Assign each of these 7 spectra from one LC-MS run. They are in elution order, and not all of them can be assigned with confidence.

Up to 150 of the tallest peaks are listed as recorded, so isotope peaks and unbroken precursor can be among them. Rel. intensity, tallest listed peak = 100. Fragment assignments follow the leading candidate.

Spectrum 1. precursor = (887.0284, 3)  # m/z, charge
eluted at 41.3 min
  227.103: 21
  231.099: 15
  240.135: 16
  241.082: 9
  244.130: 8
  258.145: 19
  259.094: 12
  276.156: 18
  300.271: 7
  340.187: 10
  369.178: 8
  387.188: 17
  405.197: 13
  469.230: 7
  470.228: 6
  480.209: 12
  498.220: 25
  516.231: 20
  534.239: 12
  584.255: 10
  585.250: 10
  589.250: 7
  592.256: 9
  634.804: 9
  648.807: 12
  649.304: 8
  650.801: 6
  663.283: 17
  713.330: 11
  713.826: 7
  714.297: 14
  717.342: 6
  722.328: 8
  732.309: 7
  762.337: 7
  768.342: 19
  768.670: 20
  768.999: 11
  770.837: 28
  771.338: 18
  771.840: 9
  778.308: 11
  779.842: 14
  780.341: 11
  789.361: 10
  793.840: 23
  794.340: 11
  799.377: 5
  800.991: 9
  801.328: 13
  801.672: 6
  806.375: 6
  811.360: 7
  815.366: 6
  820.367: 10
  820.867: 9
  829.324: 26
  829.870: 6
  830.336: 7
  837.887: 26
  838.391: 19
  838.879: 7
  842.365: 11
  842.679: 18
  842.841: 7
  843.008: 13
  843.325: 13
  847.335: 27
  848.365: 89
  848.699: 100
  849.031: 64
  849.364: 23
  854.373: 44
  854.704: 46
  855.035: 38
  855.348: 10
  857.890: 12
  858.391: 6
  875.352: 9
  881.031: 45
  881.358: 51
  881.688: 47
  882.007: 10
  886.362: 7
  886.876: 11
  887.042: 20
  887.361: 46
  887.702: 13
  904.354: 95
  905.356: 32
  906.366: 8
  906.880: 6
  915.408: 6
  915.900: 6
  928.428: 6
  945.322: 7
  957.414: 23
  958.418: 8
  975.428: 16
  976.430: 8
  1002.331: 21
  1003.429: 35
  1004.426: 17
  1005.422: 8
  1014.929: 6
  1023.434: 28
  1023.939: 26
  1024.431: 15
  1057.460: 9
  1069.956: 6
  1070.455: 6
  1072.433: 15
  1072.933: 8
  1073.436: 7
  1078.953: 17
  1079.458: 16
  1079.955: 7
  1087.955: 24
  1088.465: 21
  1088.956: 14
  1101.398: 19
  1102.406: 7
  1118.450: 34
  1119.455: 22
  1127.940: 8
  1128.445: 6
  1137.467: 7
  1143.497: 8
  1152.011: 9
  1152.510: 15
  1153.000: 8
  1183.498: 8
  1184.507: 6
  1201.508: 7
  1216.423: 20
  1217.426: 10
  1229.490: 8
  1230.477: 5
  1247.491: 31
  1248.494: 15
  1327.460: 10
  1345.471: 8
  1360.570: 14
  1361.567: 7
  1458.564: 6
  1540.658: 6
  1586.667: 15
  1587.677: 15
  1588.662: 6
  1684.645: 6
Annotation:
276.156 y2 +EK
405.197 y3 +E
534.239 y4 +E
663.283 y5 +E
778.308 y6 +D
945.322 y7 +S[Phospho]
1002.331 y8 +G
1101.398 y9 +V
1216.423 y10 +D
1345.471 y11 +E
1458.564 y12 +I
1684.645 y14 +PE
842.841 y14 2+
906.880 y15 2+ +K
1072.433 y18 2+ +SED
259.094 b2 +EE
387.188 b3 +K
516.231 b4 +E
732.309 b6 +SE
847.335 b7 +D
975.428 b8 +K
1201.508 b10 +PE
722.328 b12 2+ +IE
779.842 b13 2+ +D
857.890 b15 2+ +VG
1127.940 b19 2+
258.145 y2-H2O
904.354 y8-H3PO4
1003.429 y9-H3PO4
1118.450 y10-H3PO4
1247.491 y11-H3PO4
1327.460 y11-H2O
1360.570 y12-H3PO4
1586.667 y14-H3PO4
793.840 y14-H3PO4 2+
915.408 y16-H3PO4 2+
1023.434 y18-H3PO4 2+
1087.955 y19-H3PO4 2+
1152.011 y20-H3PO4 2+
241.082 b2-H2O
369.178 b3-H2O
498.220 b4-H2O
585.250 b5-H2O
714.297 b6-H2O
829.324 b7-H2O
957.414 b8-H2O
1183.498 b10-H2O
592.256 b10-H2O 2+
648.807 b11-H2O 2+
713.330 b12-H2O 2+
1540.658 b13-H2O
770.837 b13-H2O 2+
820.367 b14-H2O 2+
1078.953 b19-H3PO4 2+
231.099 a2
854.373 prec-H3PO4 3+
881.031 prec-H2O 3+
227.103 internal PE
244.130 internal DK
340.187 internal PEI
469.230 internal PEIE
470.228 internal EDKP
584.255 internal PEIED
649.304 b11-H2O 2+ iso1
713.826 b12-H2O 2+ iso1
771.338 b13-H2O 2+ iso1
771.840 b13-H2O 2+ iso2
780.341 b13 2+ iso1
794.340 y14-H3PO4 2+ iso1
820.867 b14-H2O 2+ iso1
854.704 prec-H3PO4 3+ iso1
855.035 prec-H3PO4 3+ iso2
858.391 b15 2+ iso1
881.358 prec-H2O 3+ iso1
881.688 prec-H2O 3+ iso2
905.356 y8-H3PO4 iso1
906.366 y8-H3PO4 iso2
958.418 b8-H2O iso1
976.430 b8 iso1
1004.426 y9-H3PO4 iso1
1005.422 y9-H3PO4 iso2
1023.939 y18-H3PO4 2+ iso1
1072.933 y18 2+ iso1
1073.436 y18 2+ iso2
1079.458 b19-H3PO4 2+ iso1
1079.955 b19-H3PO4 2+ iso2
1088.465 y19-H3PO4 2+ iso1
1102.406 y9 iso1
1119.455 y10-H3PO4 iso1
1128.445 b19 2+ iso1
1152.510 y20-H3PO4 2+ iso1
1184.507 b10-H2O iso1
1217.426 y10 iso1
1248.494 y11-H3PO4 iso1
1361.567 y12-H3PO4 iso1
1587.677 y14-H3PO4 iso1
Best hit: EEKESEDKPEIEDVGS[Phospho]DEEEEK
Estimated confidence: 99%
Alternatives: nothing close
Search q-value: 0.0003

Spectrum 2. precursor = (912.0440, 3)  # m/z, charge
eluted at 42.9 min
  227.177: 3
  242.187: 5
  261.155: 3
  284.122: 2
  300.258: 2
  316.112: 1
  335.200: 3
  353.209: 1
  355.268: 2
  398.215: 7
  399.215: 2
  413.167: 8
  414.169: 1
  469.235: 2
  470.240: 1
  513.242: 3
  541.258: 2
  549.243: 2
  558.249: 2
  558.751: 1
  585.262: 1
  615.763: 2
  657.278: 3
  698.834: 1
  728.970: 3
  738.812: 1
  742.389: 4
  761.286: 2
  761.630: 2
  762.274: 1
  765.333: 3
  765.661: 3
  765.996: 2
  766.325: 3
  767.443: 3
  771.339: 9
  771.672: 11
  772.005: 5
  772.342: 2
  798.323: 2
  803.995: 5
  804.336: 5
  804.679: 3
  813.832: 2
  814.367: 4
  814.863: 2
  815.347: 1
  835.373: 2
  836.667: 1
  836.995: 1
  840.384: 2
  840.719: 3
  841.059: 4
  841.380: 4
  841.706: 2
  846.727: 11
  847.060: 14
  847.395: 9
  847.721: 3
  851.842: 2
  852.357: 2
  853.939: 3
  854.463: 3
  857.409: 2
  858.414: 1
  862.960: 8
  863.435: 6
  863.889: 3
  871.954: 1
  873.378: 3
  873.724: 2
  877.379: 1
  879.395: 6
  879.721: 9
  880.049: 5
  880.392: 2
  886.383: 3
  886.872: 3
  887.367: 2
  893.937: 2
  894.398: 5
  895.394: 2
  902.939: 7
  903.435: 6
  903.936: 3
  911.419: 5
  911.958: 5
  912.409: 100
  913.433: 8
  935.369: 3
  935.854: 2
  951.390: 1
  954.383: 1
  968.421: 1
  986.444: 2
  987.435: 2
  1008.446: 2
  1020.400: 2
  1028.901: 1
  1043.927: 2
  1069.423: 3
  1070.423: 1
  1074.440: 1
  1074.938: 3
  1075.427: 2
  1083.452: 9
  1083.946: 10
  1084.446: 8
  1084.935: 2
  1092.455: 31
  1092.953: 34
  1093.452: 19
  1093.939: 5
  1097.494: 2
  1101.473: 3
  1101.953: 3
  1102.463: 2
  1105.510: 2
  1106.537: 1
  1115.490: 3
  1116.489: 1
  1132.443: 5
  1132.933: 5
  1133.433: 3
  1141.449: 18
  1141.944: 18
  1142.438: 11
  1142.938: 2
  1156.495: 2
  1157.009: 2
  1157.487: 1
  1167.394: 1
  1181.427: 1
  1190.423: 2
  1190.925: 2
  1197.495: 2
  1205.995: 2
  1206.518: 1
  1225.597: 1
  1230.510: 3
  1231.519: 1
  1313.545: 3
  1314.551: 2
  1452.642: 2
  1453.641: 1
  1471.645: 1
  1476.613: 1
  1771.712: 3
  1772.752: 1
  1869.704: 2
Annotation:
261.155 y2 +NK
398.215 y3 +H
513.242 y4 +D
742.389 y6 +TK
857.409 y7 +D
986.444 y8 +E
1115.490 y9 +E
558.249 y9 2+
1230.510 y10 +D
615.763 y10 2+
1190.423 y19 2+
227.177 b2 +LL
355.268 b3 +K
767.443 b7
840.384 y7-NH3
968.421 y8-H2O
1097.494 y9-H2O
549.243 y9-H2O 2+
1313.545 y11-H3PO4
657.278 y11-H3PO4 2+
1476.613 y12-H3PO4
738.812 y12-H3PO4 2+
1869.704 y15-H3PO4
935.369 y15-H3PO4 2+
1141.449 y19-H3PO4 2+
1181.427 y19-H2O 2+
1225.597 b11-H3PO4
879.395 prec-H3PO4 3+
284.122 internal PGE
316.112 internal GEE
413.167 internal PGEE
399.215 y3 iso1
414.169 internal PGEE iso1
558.751 y9 2+ iso1
858.414 y7 iso1
879.721 prec-H3PO4 3+ iso1
880.049 prec-H3PO4 3+ iso2
1116.489 y9 iso1
1141.944 y19-H3PO4 2+ iso1
1142.438 y19-H3PO4 2+ iso2
1142.938 y19-H3PO4 2+ iso3
1190.925 y19 2+ iso1
1231.519 y10 iso1
1314.551 y11-H3PO4 iso1
Best hit: LLKPGEEPS[Phospho]EYT[Phospho]DEEDTKDHNK
Estimated confidence: 99%
Alternatives: nothing close

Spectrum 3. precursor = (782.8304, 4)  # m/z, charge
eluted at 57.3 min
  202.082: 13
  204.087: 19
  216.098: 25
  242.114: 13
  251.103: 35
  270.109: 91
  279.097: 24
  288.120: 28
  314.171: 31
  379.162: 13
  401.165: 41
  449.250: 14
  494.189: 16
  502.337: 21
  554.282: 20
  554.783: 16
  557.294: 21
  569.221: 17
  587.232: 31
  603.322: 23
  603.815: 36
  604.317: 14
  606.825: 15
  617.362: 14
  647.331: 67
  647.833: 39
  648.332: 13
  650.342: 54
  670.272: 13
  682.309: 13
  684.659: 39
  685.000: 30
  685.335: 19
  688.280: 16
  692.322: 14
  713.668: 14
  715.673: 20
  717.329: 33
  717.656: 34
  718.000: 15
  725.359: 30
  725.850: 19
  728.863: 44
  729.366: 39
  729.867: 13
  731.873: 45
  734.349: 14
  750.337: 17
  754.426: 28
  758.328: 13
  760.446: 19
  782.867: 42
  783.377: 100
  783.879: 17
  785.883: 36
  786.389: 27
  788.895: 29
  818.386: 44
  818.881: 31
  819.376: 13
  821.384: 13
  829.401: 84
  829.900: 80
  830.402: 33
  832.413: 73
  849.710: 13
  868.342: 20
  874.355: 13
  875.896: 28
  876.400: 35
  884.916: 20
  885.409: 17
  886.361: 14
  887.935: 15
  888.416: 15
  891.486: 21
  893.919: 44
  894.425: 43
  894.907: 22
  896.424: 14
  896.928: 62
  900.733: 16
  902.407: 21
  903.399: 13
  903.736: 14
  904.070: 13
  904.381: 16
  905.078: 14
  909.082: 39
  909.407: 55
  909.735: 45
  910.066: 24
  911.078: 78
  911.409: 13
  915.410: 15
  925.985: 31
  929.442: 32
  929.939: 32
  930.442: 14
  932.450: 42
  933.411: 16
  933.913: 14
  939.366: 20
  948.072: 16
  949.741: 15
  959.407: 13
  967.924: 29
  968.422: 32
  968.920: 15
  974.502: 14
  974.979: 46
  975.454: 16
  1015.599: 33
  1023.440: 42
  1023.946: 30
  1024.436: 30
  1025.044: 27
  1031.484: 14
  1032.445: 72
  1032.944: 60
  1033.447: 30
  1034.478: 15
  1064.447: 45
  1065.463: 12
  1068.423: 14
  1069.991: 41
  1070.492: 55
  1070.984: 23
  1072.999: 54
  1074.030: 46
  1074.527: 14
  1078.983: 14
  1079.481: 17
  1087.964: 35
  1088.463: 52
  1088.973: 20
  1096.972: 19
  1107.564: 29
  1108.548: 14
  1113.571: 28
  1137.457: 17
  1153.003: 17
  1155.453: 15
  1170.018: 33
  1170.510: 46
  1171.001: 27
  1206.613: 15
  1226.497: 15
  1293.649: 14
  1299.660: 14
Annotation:
502.337 y4
617.362 y5 +D
754.426 y6 +H
891.486 y7 +H
1107.564 y9 +SE
554.282 y9 2+
1206.613 y10 +V
603.815 y10 2+
1293.649 y11 +S
647.331 y11 2+
728.863 y12 2+ +Y
785.883 y13 2+ +N
829.401 y14 2+ +S
893.919 y15 2+ +E
929.442 y16 2+ +A
886.361 y23 3+
288.120 b3 +GTE
688.280 b7
874.355 b9 +GE
884.916 y15-H2O 2+
1078.983 y19-H3PO4 2+
270.109 b3-H2O
670.272 b7-H2O
758.328 prec-H3PO4 4+
401.165 internal PSTD
494.189 internal ESNY
587.232 internal PSTDGE
554.783 y9 2+ iso1
604.317 y10 2+ iso1
647.833 y11 2+ iso1
648.332 y11 2+ iso2
729.366 y12 2+ iso1
729.867 y12 2+ iso2
786.389 y13 2+ iso1
829.900 y14 2+ iso1
830.402 y14 2+ iso2
894.425 y15 2+ iso1
929.939 y16 2+ iso1
930.442 y16 2+ iso2
1079.481 y19-H3PO4 2+ iso1
Best hit: GTEPSTDGETS[Phospho]EAESNYSVSEHHDTILR
Estimated confidence: 40%
Alternatives: GTEPSTDGET[Phospho]SEAESNYSVSEHHDTILR, probability 40%; GTEPS[Phospho]TDGETSEAESNYSVSEHHDTILR, probability 5%; GTEPST[Phospho]DGETSEAESNYSVSEHHDTILR, probability 5%
Too few site-determining ions to place the modification firmly.

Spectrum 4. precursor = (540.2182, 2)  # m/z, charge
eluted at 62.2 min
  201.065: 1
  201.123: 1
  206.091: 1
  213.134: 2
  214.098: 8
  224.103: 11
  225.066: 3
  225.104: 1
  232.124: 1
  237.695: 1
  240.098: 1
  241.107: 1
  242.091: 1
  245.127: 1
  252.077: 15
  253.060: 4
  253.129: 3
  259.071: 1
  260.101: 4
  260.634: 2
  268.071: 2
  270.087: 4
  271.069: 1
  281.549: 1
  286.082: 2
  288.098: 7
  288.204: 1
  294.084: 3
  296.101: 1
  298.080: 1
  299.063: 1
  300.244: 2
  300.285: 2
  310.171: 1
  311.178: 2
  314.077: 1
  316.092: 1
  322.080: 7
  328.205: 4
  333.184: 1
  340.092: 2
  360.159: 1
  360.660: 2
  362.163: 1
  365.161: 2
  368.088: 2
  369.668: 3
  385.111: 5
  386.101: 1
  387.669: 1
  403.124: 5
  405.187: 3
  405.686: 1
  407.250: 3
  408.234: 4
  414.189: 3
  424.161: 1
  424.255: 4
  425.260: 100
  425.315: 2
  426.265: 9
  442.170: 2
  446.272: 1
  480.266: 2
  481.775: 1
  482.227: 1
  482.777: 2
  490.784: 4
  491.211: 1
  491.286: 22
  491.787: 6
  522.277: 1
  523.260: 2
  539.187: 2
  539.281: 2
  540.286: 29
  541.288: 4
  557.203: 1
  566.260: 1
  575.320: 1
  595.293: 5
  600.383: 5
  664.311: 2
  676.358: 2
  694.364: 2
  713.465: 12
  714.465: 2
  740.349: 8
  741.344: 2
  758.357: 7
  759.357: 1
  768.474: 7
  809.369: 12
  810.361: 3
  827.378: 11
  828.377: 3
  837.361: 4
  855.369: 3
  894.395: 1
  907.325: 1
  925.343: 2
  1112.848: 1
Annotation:
288.204 y2 +IR
740.349 y5 +S[Phospho]RE
827.378 y6 +S
414.189 y6 2+
253.060 b2 +T[Phospho]A
340.092 b3 +S
362.163 y5-NH3 2+
809.369 y6-H2O
810.361 y6-NH3
405.187 y6-H2O 2+
322.080 b3-H2O
225.066 a2
405.686 y6-H2O 2+ iso1
828.377 y6 iso1
Best hit: T[Phospho]ASS[Phospho]REIR
Estimated confidence: 60%
Alternatives: TAS[Phospho]S[Phospho]REIR, probability 15%; T[Phospho]AS[Phospho]SREIR, probability 10%
Too few site-determining ions to place the modification firmly.

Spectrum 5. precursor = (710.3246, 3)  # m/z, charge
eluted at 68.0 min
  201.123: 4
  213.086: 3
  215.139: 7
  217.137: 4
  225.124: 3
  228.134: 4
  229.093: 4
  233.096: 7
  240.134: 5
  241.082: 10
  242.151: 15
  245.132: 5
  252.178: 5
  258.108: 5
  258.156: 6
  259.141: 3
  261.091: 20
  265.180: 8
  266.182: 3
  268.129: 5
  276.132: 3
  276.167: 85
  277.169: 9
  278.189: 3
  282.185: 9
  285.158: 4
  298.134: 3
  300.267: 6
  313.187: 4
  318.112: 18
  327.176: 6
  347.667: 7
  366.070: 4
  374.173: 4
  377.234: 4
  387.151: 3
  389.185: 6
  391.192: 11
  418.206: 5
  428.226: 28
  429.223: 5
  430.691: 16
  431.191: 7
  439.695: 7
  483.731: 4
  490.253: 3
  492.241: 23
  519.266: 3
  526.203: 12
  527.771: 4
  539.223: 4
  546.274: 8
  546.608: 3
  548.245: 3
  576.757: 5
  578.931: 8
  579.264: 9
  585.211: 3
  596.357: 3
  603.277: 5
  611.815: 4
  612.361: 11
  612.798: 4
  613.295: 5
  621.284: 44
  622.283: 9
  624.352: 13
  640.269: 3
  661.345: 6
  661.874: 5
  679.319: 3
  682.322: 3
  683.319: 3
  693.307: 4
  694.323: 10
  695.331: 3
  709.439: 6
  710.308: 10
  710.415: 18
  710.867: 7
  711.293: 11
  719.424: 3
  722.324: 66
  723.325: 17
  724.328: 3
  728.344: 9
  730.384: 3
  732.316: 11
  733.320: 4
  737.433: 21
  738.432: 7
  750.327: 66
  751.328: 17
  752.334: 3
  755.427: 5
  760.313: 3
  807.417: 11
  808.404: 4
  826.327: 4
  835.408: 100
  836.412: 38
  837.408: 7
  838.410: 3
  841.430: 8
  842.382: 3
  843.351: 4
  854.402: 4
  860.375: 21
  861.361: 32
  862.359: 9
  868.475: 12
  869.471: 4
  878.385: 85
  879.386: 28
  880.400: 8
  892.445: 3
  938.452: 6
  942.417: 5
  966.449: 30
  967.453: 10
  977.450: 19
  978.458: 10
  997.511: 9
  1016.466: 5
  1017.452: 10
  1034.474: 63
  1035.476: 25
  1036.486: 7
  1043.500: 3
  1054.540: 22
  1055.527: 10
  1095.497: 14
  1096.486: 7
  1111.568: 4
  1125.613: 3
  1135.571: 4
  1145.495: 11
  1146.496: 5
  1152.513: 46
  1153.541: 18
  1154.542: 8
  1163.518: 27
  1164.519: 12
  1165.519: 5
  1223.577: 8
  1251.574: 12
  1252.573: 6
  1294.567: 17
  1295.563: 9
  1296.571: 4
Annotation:
276.167 y2 +TR
391.192 y3 +D
492.241 y4 +T
621.284 y5 +E
750.327 y6 +E
878.385 y7 +Q
439.695 y7 2+
977.450 y8 +V
1034.474 y9 +G
1163.518 y10 +E
1294.567 y11 +M
258.156 b2 +RT
526.203 b4 +S[Phospho]T
722.324 b6 +PV
835.408 b7 +I
418.206 b7 2+
966.449 b8 +M
483.731 b8 2+
1095.497 b9 +E
548.245 b9 2+
1152.513 b10 +G
576.757 b10 2+
1251.574 b11 +V
259.141 y2-NH3
603.277 y5-H2O
732.316 y6-H2O
860.375 y7-H2O
861.361 y7-NH3
430.691 y7-H2O 2+
1016.466 y9-H2O
1017.452 y9-NH3
327.176 b3-H3PO4
428.226 b4-H3PO4
624.352 b6-H3PO4
737.433 b7-H3PO4
868.475 b8-H3PO4
997.511 b9-H3PO4
1054.540 b10-H3PO4
527.771 b10-H3PO4 2+
807.417 a7
938.452 a8
1223.577 a11
217.137 internal IM-CO
228.134 internal VQ
233.096 internal ME-CO
245.132 internal IM
258.108 internal QE
261.091 internal ME
285.158 internal GVQ
318.112 internal MEG
374.173 internal IME
387.151 internal QEE
277.169 y2 iso1
431.191 y7-H2O 2+ iso1
622.283 y5 iso1
723.325 b6 iso1
724.328 b6 iso2
733.320 y6-H2O iso1
738.432 b7-H3PO4 iso1
751.328 y6 iso1
752.334 y6 iso2
836.412 b7 iso1
837.408 b7 iso2
838.410 b7 iso3
862.359 y7-NH3 iso1
869.471 b8-H3PO4 iso1
879.386 y7 iso1
967.453 b8 iso1
978.458 y8 iso1
1035.476 y9 iso1
1036.486 y9 iso2
1164.519 y10 iso1
1165.519 y10 iso2
1252.573 b11 iso1
1295.563 y11 iso1
1296.571 y11 iso2
Best hit: RTS[Phospho]TPVIMEGVQEETDTR
Estimated confidence: 50%
Alternatives: RTST[Phospho]PVIMEGVQEETDTR, probability 40%; RT[Phospho]STPVIMEGVQEETDTR, probability 5%
Too few site-determining ions to place the modification firmly.

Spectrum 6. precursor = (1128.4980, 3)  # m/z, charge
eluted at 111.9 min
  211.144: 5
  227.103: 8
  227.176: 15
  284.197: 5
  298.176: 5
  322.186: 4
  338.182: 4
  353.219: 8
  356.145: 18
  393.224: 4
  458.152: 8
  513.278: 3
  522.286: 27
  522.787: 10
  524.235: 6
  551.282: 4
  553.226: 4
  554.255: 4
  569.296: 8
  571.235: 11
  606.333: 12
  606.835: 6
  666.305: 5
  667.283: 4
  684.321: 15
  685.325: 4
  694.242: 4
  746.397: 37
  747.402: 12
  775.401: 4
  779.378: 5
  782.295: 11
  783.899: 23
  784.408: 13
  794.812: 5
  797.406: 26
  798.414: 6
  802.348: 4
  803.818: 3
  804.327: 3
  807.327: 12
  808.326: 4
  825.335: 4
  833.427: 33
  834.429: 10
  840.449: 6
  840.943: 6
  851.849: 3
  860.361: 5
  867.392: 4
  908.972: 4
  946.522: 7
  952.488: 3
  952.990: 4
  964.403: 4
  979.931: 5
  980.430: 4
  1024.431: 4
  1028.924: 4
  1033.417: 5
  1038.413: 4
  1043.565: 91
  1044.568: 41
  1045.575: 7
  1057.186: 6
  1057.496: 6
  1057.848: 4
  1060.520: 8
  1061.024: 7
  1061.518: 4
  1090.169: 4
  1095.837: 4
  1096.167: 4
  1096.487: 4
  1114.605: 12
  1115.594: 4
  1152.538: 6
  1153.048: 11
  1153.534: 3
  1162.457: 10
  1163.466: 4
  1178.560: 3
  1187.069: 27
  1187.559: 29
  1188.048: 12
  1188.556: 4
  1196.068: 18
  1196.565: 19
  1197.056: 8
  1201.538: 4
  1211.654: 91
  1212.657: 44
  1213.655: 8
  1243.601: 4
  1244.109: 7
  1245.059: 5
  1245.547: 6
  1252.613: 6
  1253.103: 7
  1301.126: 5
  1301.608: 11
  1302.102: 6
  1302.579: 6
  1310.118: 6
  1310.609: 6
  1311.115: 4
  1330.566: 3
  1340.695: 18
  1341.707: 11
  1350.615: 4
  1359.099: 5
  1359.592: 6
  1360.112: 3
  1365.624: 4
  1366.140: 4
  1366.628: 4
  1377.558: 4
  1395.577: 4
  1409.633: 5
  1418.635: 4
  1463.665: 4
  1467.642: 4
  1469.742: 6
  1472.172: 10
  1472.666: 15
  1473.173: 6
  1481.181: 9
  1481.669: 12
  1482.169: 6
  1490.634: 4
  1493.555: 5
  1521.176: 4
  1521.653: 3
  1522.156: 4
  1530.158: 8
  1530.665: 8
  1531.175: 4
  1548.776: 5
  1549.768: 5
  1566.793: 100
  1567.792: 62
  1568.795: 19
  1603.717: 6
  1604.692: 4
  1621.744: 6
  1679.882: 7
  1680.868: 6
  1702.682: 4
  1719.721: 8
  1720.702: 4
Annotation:
322.186 y2 +FR
393.224 y3 +A
746.397 y6 +PQQ
833.427 y7 +S
946.522 y8 +L
1043.565 y9 +P
522.286 y9 2+
1114.605 y10 +A
1211.654 y11 +P
606.333 y11 2+
1340.695 y12 +E
1469.742 y13 +E
1566.793 y14 +P
783.899 y14 2+
1679.882 y15 +L
840.449 y15 2+
908.972 y16 2+ +H
952.488 y17 2+ +S
1060.520 y19 2+ +SE
1201.538 y21 2+ +S[Phospho]D
1245.059 y22 2+ +S
1301.608 y23 2+ +L
1359.099 y24 2+ +D
227.176 b2 +LL
284.197 b3 +G
782.295 b7
513.278 y9-H2O 2+
1548.776 y14-H2O
1152.538 y21-H3PO4 2+
1196.068 y22-H3PO4 2+
1252.613 y23-H3PO4 2+
1310.118 y24-H3PO4 2+
1530.158 y28-H3PO4 2+
353.219 b4-H3PO4
569.296 b6-H3PO4
684.321 b7-H3PO4
797.406 b8-H3PO4
964.403 b9-H2O
803.818 b15-H3PO4 2+
1719.721 b16-H3PO4
860.361 b16-H3PO4 2+
1095.837 prec-H3PO4 3+
211.144 internal LP
227.103 internal PE
298.176 internal PLS
338.182 internal SHL
356.145 internal PEE
524.235 internal PEEPA
522.787 y9 2+ iso1
606.835 y11 2+ iso1
685.325 b7-H3PO4 iso1
747.402 y6 iso1
784.408 y14 2+ iso1
798.414 b8-H3PO4 iso1
834.429 y7 iso1
840.943 y15 2+ iso1
952.990 y17 2+ iso1
1044.568 y9 iso1
1045.575 y9 iso2
1061.024 y19 2+ iso1
1061.518 y19 2+ iso2
1096.167 prec-H3PO4 3+ iso1
1153.048 y21-H3PO4 2+ iso1
1196.565 y22-H3PO4 2+ iso1
1212.657 y11 iso1
1213.655 y11 iso2
1302.102 y23 2+ iso1
1310.609 y24-H3PO4 2+ iso1
1311.115 y24-H3PO4 2+ iso2
1341.707 y12 iso1
1359.592 y24 2+ iso1
1530.665 y28-H3PO4 2+ iso1
1531.175 y28-H3PO4 2+ iso2
1549.768 y14-H2O iso1
1567.792 y14 iso1
1568.795 y14 iso2
Best hit: LLGS[Phospho]SEDLSS[Phospho]DSESHLPEEPAPLSPQQAFR
Estimated confidence: 45%
Alternatives: LLGSS[Phospho]EDLSS[Phospho]DSESHLPEEPAPLSPQQAFR, probability 30%; LLGS[Phospho]SEDLSSDS[Phospho]ESHLPEEPAPLSPQQAFR, probability 10%; LLGSS[Phospho]EDLSSDS[Phospho]ESHLPEEPAPLSPQQAFR, probability 5%
Too few site-determining ions to place the modification firmly.

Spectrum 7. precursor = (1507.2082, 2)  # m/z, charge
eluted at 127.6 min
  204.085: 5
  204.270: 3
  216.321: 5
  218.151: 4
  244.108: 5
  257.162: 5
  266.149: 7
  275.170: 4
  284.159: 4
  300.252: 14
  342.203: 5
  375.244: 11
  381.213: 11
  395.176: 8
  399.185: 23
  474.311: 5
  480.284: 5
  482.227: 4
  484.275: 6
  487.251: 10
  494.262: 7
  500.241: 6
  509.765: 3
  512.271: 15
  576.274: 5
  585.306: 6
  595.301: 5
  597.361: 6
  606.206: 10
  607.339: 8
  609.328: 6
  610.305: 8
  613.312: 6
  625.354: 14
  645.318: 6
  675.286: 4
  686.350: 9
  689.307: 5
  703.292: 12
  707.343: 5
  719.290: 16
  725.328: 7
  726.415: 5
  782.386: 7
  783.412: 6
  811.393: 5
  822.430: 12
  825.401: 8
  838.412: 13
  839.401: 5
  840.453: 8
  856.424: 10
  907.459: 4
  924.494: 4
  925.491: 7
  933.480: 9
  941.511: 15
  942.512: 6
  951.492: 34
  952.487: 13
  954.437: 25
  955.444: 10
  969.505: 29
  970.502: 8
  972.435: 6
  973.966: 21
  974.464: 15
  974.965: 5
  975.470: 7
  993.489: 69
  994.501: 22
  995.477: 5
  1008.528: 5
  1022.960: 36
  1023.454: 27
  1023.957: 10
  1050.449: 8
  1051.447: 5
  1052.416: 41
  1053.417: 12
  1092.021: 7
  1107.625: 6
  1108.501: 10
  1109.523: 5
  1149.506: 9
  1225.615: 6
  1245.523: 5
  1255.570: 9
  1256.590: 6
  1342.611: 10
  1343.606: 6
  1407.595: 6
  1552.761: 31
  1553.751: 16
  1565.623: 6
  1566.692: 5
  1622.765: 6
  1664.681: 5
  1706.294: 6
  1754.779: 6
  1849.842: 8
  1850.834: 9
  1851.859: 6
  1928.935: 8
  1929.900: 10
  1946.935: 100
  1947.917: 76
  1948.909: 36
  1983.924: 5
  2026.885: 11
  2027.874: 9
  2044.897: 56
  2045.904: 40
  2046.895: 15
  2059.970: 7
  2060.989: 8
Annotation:
218.151 y2 +AK
381.213 y3 +Y
480.284 y4 +V
609.328 y5 +E
825.401 y7 +SE
993.489 y9 +PA
1108.501 y10 +D
1255.570 y11 +F
1342.611 y12 +S
1552.761 y14 +PL
2044.897 y18
1022.960 y18 2+
244.108 b2 +GW
856.424 b8
969.505 b9 +L
811.393 y15-H3PO4 2+
1849.842 y17-H3PO4
1946.935 y18-H3PO4
2026.885 y18-H2O
973.966 y18-H3PO4 2+
2059.970 y19-H3PO4
610.305 b6-H2O
725.328 b7-H2O
838.412 b8-H2O
951.492 b9-H2O
941.511 a9
266.149 internal PSV-H2O
284.159 internal PSV
342.203 internal DLL
399.185 internal PSVD
512.271 internal PSVDL
625.354 internal PSVDLL
703.292 internal PPMS[Phospho]PL
942.512 a9 iso1
952.487 b9-H2O iso1
970.502 b9 iso1
974.464 y18-H3PO4 2+ iso1
974.965 y18-H3PO4 2+ iso2
975.470 y18-H3PO4 2+ iso3
994.501 y9 iso1
1023.454 y18 2+ iso1
1023.957 y18 2+ iso2
1343.606 y12 iso1
1553.751 y14 iso1
1850.834 y17-H3PO4 iso1
2027.874 y18-H2O iso1
2045.904 y18 iso1
2046.895 y18 iso2
2060.989 y19-H3PO4 iso1
Best hit: GWTPSVDLLPPMS[Phospho]PLSFDPASEEVYAK
Estimated confidence: 99%
Alternatives: nothing close
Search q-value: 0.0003

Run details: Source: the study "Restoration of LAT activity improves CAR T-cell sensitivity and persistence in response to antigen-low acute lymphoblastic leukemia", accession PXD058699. The sample originates from Homo sapiens. SDS/TCEP lysis, SP3 digestion with Lys-C/trypsin, TiO2 then Fe-NTA phosphopeptide enrichment, high-pH C18 fractionation into 12 concatenated fractions; SILAC (light/medium/heavy) analysed on Q Exactive HF-X. Proteins were cut into peptides with trypsin. The measurements used Q Exactive HF-X as the mass spectrometer and HCD for fragmentation.